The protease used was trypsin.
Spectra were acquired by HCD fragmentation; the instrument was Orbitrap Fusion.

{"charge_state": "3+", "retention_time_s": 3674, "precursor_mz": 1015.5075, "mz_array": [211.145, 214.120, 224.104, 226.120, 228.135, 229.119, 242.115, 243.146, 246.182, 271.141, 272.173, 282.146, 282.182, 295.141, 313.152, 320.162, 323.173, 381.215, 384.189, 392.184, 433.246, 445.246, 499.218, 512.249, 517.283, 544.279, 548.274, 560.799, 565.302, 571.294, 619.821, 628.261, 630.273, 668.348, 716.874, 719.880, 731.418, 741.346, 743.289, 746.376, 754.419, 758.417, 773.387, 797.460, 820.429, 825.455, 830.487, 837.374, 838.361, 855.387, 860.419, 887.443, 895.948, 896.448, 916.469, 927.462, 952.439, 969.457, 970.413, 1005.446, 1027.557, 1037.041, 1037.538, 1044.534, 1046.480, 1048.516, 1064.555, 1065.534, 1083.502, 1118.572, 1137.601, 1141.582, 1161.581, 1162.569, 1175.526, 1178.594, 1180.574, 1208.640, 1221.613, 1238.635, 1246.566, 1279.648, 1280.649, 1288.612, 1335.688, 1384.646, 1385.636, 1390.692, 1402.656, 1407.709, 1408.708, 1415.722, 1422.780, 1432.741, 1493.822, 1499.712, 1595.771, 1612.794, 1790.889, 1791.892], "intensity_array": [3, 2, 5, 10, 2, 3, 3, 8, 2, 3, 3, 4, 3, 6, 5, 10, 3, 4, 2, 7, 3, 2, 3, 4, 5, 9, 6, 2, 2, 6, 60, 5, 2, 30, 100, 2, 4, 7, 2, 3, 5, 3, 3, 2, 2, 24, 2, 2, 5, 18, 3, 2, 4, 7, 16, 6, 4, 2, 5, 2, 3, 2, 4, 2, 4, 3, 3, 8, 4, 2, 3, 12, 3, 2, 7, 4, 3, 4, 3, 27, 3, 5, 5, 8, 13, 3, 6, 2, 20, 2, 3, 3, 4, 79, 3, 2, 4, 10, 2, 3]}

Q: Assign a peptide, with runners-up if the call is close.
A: GVYLDPQSGEELNPIPPPPQPYQQQPR (secure, 99%)

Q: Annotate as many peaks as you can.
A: internal-PI (211.145), internal-PQ (226.120), internal-LN (228.135), internal-LD (229.119), y2 (272.173), internal-PQS-H2O (295.141), internal-PQS (313.152), b3 (320.162), internal-PPQ (323.173), internal-YLD (392.184), b4 (433.246), internal-PQSGE (499.218), internal-PPPPQ (517.283), b5 (548.274), y9++ (571.294), y10++ (619.821), internal-PQSGEE (628.261), y11++ (668.348), y12++ (716.874), b7 (773.387), b8 (860.419), y7 (916.469), y8 (1044.534), b10 (1046.480), y18++ (1064.555), y9 (1141.582), b11 (1175.526), y10-NH3 (1221.613), y10 (1238.635), b12 (1288.612), y11 (1335.688), b13-H2O (1384.646), b13-NH3 (1385.636), b13 (1402.656), y12-NH3 (1415.722), y12 (1432.741), b14 (1499.712), b15-NH3 (1595.771), b15 (1612.794)